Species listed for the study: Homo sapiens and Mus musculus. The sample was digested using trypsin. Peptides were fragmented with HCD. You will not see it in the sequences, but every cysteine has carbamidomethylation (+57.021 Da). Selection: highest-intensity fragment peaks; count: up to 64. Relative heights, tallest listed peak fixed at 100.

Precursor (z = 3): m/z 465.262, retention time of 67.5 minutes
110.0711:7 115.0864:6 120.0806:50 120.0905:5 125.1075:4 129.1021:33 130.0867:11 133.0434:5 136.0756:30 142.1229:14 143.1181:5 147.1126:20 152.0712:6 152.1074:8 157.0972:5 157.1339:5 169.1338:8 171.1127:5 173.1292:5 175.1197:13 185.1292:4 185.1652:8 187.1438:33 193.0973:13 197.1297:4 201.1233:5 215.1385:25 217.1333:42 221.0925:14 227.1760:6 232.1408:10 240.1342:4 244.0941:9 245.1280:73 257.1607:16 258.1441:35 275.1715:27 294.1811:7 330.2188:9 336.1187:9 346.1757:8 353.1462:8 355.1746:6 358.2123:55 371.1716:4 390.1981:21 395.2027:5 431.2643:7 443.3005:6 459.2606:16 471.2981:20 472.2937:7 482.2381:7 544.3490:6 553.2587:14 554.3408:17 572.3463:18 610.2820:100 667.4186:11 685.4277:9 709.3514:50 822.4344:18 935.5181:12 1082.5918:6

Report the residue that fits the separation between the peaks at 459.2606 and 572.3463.
A gap of 113.0857 fits leucine or isoleucine (L/I), residue mass 113.0841.

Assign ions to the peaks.
y1: 147.1126
y2: 275.1715
y3: 390.1981
y4: 553.2587
y5: 610.2820
y6: 709.3514
y7: 822.4344
y8: 935.5181
y9: 1082.5918
b2: 215.1385
b4: 459.2606
b5: 572.3463
b6: 685.4277
y1-H2O: 129.1021
y1-NH3: 130.0867
y2-H2O: 257.1607
y2-NH3: 258.1441
y6-H2O^2: 346.1757
b2-H2O: 197.1297
b3-H2O: 294.1811
b6-H2O: 667.4186
a2: 187.1438
a4: 431.2643
a5: 544.3490
VG internal: 157.0972
GY-CO internal: 193.0973
PF-CO internal: 217.1333
GY internal: 221.0925
IL internal: 227.1760
DQ internal: 244.0941
PF internal: 245.1280
GYD internal: 336.1187
PFI internal: 358.2123
PFIL internal: 471.2981
immonium F: 120.0806
immonium Y: 136.0756

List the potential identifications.
LTPFILVGYDQK
P(correct): 99%

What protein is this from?
Carbonic anhydrase 4 (Ca4, Q64444, Mus musculus), residues 66 to 77; it is shared, with other genes numbering 1.

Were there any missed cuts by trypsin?
No missed cleavages.